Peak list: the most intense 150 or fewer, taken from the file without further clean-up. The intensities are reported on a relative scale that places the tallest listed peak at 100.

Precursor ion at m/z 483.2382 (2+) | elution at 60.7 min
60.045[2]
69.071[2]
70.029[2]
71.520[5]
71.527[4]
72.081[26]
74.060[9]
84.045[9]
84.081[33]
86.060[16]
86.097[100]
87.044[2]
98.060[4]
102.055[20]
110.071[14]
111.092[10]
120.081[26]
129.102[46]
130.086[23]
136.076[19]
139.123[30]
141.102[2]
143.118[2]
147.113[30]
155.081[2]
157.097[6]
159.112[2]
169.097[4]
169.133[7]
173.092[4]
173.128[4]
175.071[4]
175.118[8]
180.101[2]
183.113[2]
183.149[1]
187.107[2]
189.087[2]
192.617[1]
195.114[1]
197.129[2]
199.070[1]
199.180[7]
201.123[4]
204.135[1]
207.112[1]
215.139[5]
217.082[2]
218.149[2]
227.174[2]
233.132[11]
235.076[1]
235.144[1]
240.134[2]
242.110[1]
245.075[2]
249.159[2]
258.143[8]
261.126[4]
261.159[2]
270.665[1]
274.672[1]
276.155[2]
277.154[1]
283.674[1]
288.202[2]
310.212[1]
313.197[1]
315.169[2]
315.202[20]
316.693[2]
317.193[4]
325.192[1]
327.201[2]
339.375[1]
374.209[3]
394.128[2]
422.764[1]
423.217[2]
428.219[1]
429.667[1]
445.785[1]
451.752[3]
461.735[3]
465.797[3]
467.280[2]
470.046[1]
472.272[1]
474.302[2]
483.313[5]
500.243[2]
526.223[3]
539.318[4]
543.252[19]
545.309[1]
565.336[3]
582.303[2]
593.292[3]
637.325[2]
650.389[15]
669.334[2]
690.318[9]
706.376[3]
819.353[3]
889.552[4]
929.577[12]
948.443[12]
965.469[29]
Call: [Carbamyl]-LRDDFEK - favoured, 80%
Fragment annotation:
Imm-E-H2O: 84.045
Imm-K-NH3: 84.081
Imm-L/I: 86.097
Imm-E: 102.055
Imm-F: 120.081
a1: 129.102
y1-NH3: 130.086
y1: 147.113
b1: 157.097
y2-H2O: 258.143
y2: 276.155
b2: 313.197
y3: 423.217
b3: 428.219
b4-NH3: 526.223
b4: 543.252
b5: 690.318
b6: 819.353
parent: 965.469

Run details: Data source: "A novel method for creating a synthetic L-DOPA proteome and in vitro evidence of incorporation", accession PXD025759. Derived from Homo sapiens. The sample: strain: SH-SY5Y; material: cell lysate tryptic digest (pooled, untreated cells); treatment: tyrosinase conversion; dose: tyrosinase:peptide 2:1. Proteins were subjected to digestion with trypsin. Data acquired on Q Exactive.